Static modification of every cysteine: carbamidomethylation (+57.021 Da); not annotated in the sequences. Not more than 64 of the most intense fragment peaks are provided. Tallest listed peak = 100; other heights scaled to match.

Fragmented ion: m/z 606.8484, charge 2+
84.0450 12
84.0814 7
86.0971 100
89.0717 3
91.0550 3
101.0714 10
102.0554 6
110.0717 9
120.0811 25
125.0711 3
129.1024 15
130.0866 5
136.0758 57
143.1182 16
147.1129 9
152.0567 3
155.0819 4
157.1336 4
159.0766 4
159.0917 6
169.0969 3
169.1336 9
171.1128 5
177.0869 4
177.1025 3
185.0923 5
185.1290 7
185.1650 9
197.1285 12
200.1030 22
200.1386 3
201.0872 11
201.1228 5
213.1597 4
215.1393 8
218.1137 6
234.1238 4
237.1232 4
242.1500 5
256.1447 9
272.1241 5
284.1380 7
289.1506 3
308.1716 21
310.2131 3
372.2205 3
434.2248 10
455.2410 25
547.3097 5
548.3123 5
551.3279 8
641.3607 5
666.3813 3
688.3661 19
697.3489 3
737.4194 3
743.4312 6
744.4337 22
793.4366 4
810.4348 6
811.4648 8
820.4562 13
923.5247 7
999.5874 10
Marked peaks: y2 +QA = 218.1137, y3 +A = 289.1506, b2 +IG = 171.1128, b7 = 641.3607, b9 +LG = 811.4648, y2-H2O = 200.1030, y2-NH3 = 201.0872, y3-NH3 = 272.1241, b8-NH3 = 737.4194, a2 = 143.1182, int GIA = 242.1500, imm. Q-NH3 = 84.0450, imm. L/I = 86.0971, imm. Q = 101.0714
Call: IGIASQALGIAQA (prob. 70%); else something unlisted (prob. 30%)
Precursor neutral mass: 1211.682 Da

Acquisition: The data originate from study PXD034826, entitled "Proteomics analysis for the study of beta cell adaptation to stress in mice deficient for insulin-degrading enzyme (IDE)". The sample comes from Mus musculus. Conditions of this sample: strain: NOD; material: pancreatic islets. The protein sample was treated with trypsin for digestion. Mass spectrometer: timsTOF. Fragment m/z values are singly charged equivalents where a charge could be assigned, and as recorded otherwise.